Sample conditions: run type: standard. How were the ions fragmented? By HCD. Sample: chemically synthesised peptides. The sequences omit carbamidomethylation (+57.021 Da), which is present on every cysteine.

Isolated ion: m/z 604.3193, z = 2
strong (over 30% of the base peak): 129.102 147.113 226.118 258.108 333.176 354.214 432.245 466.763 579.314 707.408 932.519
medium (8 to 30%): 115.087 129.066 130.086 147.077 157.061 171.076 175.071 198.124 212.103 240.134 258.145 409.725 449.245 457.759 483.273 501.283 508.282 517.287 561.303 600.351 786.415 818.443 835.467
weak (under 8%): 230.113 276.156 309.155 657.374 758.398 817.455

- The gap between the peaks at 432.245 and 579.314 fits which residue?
  Gap of 147.069 observed, consistent with residue mass 147.068 for phenylalanine (F).

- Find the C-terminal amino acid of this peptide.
  Lysine [K].

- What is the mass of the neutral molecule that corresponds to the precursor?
  1206.624 Da, i.e. (m/z − 1.00728) × 2.

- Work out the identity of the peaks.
  147.113 [y1 +K], 276.156 [y2 +E], 333.176 [y3 +G], 432.245 [y4 +V], 579.314 [y5 +F], 707.408 [y6 +K], 835.467 [y7 +Q], 932.519 [y8 +P], 466.763 [y8^2+], 517.287 [y9^2+ +T], 175.071 [b2 +SS], 129.102 [y1-H2O], 130.086 [y1-NH3], 258.145 [y2-H2O], 561.303 [y5-H2O], 817.455 [y7-H2O], 818.443 [y7-NH3], 409.725 [y7-NH3^2+], 457.759 [y8-H2O^2+], 508.282 [y9-H2O^2+], 157.061 [b2-H2O], 258.108 [b3-H2O], 147.077 [a2], 198.124 [int. PQ-CO], 226.118 [int. PQ], 354.214 [int. PQK], 501.283 [int. PQKF], 600.351 [int. PQKFV], 657.374 [int. PQKFVG]

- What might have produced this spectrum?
  SSTPQKFVGEK, probability 0.99